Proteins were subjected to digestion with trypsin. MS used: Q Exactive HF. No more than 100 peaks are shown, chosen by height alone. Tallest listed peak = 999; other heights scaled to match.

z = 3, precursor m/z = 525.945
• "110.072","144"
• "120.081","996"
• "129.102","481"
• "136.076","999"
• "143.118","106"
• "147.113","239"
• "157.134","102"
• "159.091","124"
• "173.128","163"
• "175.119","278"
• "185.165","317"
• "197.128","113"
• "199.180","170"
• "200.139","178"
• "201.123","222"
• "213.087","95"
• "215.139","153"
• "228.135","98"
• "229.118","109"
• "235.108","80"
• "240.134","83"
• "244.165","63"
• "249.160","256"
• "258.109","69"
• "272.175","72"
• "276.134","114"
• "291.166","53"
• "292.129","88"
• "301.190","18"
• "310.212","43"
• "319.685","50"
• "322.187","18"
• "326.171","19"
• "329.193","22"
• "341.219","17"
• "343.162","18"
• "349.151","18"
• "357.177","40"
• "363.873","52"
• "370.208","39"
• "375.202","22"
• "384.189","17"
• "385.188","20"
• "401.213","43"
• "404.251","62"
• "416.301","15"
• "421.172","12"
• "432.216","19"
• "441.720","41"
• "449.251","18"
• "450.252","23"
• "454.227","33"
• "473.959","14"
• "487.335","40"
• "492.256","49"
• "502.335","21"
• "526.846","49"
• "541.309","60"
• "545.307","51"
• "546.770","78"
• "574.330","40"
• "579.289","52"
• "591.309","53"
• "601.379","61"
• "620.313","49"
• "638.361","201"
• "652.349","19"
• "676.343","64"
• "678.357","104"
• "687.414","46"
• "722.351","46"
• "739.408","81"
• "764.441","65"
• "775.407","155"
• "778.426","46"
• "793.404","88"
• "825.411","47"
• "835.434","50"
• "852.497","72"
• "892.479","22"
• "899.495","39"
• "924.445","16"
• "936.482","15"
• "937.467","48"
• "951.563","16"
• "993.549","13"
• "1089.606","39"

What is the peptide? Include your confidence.
FGYQEVITPHIGSK (0.99)

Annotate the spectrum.
136.08 imm(Y), 120.08 imm(F), 129.10 y1-H2O, 147.11 y1, 638.36 y6, 110.07 imm(H), 739.41 y7, 852.50 y8, 404.25 y4, 541.31 y5, 291.17 y3, 319.69 y6++, 492.26 internal PHIGS, 357.18 internal QEV, 370.21 y7++, 449.25 internal ITPH, 349.15 internal GYQ, 951.56 y9, 421.17 internal YQE
Probable second peptide in the scan: LTLMSESLR (2+, m/z 525.29): 175.12 y1, 215.14 b2, 591.31 y5, 722.35 y6, 835.43 y7, 936.48 y8